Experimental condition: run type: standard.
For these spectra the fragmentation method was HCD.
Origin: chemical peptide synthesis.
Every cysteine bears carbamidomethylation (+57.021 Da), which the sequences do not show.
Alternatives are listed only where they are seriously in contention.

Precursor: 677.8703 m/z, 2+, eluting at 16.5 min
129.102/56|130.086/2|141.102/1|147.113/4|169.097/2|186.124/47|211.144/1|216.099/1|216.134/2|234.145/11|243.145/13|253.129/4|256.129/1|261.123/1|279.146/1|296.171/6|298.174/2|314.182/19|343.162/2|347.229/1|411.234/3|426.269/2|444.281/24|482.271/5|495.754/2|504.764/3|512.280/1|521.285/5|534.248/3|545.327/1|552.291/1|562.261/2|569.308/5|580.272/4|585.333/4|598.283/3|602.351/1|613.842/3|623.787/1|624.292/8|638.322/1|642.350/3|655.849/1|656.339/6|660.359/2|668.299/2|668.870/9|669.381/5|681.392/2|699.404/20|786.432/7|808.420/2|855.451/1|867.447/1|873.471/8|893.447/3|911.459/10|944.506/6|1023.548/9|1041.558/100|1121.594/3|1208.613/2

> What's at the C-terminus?
Residue: lysine (K).

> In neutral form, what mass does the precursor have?
The calculation (m/z − 1.00728) × 2 returns 1353.726 Da.

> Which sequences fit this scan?
* AGGKPASSPGTPLSK [0.99]

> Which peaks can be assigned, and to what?
1041.558 y11, 129.102 y1-H2O, 186.124 internal-GK, 444.281 y4, 699.404 y7, 314.182 b4, 243.145 internal-GGK, 234.145 y2, 911.459 b11, 668.870 precursor-H2O^2, 1023.548 y11-H2O, 873.471 y9, 786.432 y8, 296.171 b4-H2O, 656.339 b8, 944.506 y10, 569.308 b7, 521.285 y11^2, 482.271 b6, 147.113 y1, 585.333 y12^2, 411.234 b5, 1121.594 b13, 893.447 b11-H2O, 504.764 b12^2, 642.350 y14^2, 613.842 y13^2, 298.174 internal-PLS, 169.097 internal-PA, 681.392 y7-H2O, 216.134 y2-H2O, 130.086 y1-NH3, 426.269 y4-H2O, 495.754 b12-H2O^2, 343.162 internal-PASS, 1208.613 b14, 545.327 y5, 638.322 b8-H2O, 256.129 internal-PAS, 855.451 y9-H2O, 141.102 internal-PA-CO, 347.229 y3, 602.351 y6, 512.280 y11-H2O^2, 552.291 b13-H2O^2, 211.144 internal-PL

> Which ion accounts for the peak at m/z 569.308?
m/z 569.308 is b7: the first 7 residues (AGGKPAS), charge 1+.

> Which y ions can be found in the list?
y1, y2, y3, y4, y5, y6, y7, y8, y9, y10, y11, y12, y13 and y14.

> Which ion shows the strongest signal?
Ion: y11. m/z: 1041.558. Corresponds to the last 11 residues (PASSPGTPLSK), charge 1+.